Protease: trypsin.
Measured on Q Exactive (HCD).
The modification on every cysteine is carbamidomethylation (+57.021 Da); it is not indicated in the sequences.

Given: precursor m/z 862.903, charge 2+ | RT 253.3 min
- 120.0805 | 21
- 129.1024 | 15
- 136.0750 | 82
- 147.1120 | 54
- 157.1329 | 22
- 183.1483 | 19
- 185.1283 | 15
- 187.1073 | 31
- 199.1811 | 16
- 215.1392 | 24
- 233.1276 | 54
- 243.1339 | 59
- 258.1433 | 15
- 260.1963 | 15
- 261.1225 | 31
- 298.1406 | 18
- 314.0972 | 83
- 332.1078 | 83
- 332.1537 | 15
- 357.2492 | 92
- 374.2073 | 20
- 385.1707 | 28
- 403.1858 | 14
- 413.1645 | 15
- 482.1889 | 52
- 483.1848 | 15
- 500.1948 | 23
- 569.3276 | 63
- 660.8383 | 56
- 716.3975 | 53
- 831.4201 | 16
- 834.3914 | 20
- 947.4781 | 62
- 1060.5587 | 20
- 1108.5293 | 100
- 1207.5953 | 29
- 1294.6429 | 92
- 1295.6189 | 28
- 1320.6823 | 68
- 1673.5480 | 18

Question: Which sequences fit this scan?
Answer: ESDVSVYNDFPDPIK (high, 99%)

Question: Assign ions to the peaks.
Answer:
120.0805	imm. F
129.1024	y1-H2O
136.0750	imm. Y
147.1120	y1
187.1073	int. VS
260.1963	y2
314.0972	b3-H2O
332.1078	b3
357.2492	y3
413.1645	b4-H2O
500.1948	b5-H2O
569.3276	y5
716.3975	y6
831.4201	y7
1108.5293	y9
1207.5953	y10